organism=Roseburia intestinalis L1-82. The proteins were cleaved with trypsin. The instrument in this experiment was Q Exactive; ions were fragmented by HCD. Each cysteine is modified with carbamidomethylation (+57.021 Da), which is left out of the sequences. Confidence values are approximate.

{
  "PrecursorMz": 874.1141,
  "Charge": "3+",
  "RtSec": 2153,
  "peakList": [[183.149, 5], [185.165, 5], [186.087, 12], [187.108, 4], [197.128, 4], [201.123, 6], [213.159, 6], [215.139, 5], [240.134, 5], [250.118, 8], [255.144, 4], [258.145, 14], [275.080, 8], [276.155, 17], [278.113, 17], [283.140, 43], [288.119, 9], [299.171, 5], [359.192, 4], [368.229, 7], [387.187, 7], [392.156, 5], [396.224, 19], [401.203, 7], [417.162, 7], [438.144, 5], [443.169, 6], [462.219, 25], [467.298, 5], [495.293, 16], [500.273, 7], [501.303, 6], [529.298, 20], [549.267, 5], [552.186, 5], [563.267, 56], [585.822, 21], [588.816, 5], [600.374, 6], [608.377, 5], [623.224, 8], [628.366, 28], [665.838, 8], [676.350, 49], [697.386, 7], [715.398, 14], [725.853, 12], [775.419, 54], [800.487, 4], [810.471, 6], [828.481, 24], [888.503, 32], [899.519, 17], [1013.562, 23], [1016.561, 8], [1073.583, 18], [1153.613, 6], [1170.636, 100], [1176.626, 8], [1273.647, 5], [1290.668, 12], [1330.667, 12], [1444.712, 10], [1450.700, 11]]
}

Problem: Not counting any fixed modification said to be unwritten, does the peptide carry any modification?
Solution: No modification to report.

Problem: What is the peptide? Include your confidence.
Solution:
#1 KTEGIVSIANYNCPGQIVITGEEK	0.99

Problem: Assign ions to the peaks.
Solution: y2 = 276.155 | y4 = 462.219 | y5 = 563.267 | y6 = 676.350 | y7 = 775.419 | y8 = 888.503 | y9 = 1016.561 | y10 = 1073.583 | y11 = 1170.636 | y11++ = 585.822 | y12 = 1330.667 | y12++ = 665.838 | y13 = 1444.712 | b3 = 359.192 | b5 = 529.298 | b6 = 628.366 | b7 = 715.398 | b8 = 828.481 | b9 = 899.519 | b10 = 1013.562 | b11 = 1176.626 | b11++ = 588.816 | b12 = 1290.668 | b13 = 1450.700 | b13++ = 725.853 | y2-H2O = 258.145 | y3-H2O = 387.187 | y9-NH3++ = 500.273 | y11-NH3 = 1153.613 | b7-H2O = 697.386 | b8-H2O = 810.471 | b12-NH3 = 1273.647 | a5 = 501.303 | a6 = 600.374 | a8 = 800.487 | int IV-CO = 185.165 | int AN = 186.087 | int VS = 187.108 | int IT-H2O = 197.128 | int SI = 201.123 | int IV = 213.159 | int IT = 215.139 | int NY-CO = 250.118 | int NC = 275.080 | int NY = 278.113 | int PGQ = 283.140 | int TEG = 288.119 | int IAN = 299.171 | int NYN = 392.156 | int PGQI = 396.224 | int TEGI = 401.203 | int TGEE = 417.162 | int YNC = 438.144 | int CPGQ = 443.169 | int PGQIV = 495.293 | int NYNC = 552.186 | int PGQIVI = 608.377

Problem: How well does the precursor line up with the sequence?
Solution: Calculated m/z 874.1144 implies an error of -0.4 ppm.